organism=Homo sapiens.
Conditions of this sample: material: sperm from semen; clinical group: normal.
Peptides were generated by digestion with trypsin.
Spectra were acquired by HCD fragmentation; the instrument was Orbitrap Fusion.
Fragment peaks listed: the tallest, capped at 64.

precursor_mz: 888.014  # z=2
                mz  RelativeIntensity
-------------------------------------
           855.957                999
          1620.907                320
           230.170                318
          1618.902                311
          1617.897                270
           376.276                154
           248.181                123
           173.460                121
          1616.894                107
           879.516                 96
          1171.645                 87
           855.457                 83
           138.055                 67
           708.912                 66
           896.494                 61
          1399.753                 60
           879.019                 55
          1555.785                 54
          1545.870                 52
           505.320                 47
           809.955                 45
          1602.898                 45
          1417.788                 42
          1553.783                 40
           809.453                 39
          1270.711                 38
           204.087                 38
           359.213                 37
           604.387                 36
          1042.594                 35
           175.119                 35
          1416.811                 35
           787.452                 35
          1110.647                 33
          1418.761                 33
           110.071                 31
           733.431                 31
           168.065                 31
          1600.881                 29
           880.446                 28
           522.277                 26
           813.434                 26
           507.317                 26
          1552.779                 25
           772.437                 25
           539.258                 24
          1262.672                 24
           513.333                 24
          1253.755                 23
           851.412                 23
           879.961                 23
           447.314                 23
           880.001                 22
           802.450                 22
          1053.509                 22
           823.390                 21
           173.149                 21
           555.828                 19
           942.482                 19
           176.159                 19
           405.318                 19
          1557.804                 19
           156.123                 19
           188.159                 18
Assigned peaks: 376.276 -> y1 | 505.320 -> y2 | 604.387 -> y3 | 733.431 -> y4 | 896.494 -> y5 | 1253.755 -> y6 | 1416.811 -> y7 | 708.912 -> y7++ | 359.213 -> b1 | 522.277 -> b2 | 1042.594 -> b4 | 1171.645 -> b5 | 1270.711 -> b6 | 1399.753 -> b7 | 230.170 -> cleaved tag
Interpretation: (tmt)-EYK(tmt)YEVEK(tmt)
Confidence: near certain, 99%
Alternative assignments: none
Mods: a TMT 6/10/11-plex tag on the N-terminus, a TMT 6/10/11-plex tag on K3 and a TMT 6/10/11-plex tag on K8
Share of listed intensity explained: 22%
From protein: Cilia- and flagella-associated protein 58 (CFAP58, Q5T655)
Position in protein: 807-814
Taxon: Homo sapiens
Neutral mass: 1774.013 Da
Residues the ladder does not order: none